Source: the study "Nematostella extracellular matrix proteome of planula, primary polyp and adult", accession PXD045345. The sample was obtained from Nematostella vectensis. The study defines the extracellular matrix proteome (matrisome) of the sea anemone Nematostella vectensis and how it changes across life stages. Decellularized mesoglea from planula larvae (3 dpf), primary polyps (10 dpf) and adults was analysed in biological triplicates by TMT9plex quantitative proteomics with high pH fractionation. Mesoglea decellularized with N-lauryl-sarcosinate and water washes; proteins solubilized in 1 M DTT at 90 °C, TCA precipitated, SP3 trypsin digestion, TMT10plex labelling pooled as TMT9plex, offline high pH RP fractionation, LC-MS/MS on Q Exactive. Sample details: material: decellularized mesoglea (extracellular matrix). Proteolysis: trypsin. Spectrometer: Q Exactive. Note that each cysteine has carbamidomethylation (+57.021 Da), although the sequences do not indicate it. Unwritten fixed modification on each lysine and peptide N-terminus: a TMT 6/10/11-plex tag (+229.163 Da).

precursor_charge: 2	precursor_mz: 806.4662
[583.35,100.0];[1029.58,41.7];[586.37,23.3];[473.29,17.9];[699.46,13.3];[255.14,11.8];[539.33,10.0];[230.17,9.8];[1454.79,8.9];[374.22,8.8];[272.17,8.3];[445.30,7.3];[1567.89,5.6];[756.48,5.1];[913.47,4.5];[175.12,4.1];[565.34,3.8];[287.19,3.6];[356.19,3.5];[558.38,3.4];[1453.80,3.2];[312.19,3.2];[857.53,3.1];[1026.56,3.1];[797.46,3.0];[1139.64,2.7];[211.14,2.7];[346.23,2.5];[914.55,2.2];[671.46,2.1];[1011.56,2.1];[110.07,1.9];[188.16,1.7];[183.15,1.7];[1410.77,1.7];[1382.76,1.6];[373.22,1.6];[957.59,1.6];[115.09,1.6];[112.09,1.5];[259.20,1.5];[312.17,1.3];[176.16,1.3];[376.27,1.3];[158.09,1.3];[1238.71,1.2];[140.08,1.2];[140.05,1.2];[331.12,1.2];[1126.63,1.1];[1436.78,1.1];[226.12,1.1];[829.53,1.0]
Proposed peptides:
1. GSVLLGTGDPLTPR | 99%
Modified residues: only the fixed ones | Chemical formula: C68[13C]4H123N18[15N]O22 | Calculated monoisotopic mass: 1610.9195 Da | Mass error: -1.0 ppm | Explained intensity: 87% | Protein: glutamate carboxypeptidase II (NEMVEDRAFT_v1g164727, A7S002) | Protein positions: 198-211 | Species: Nematostella vectensis | Precursor neutral mass: 1610.918 Da
What each peak is: {"y_5": 583.35, "b_9": 1029.58, "b_4": 586.37, "b_3": 473.29, "b_5": 699.46, "y_2-NH3": 255.14, "tag ion": 230.17, "b_2": 374.22, "y_2": 272.17, "a_3": 445.30, "b_6": 756.48, "y_9": 913.47, "y_1": 175.12, "y_5-H2O": 565.34, "b_1": 287.19, "y_3-NH3": 356.19, "a_4": 558.38, "int(PLT)": 312.19, "b_7": 857.53, "y_10": 1026.56, "precursor-H2O^2+": 797.46, "y_11": 1139.64, "int(PL)": 211.14, "a_2": 346.23, "b_8": 914.55, "a_5": 671.46, "b_9-H2O": 1011.56, "int(PL-CO)": 183.15, "y_3": 373.22, "imm. R-NH3": 112.09, "a_1": 259.20, "y_1-NH3": 158.09, "y_12": 1238.71, "int(GTGD)": 331.12, "b_10": 1126.63, "a_7": 829.53}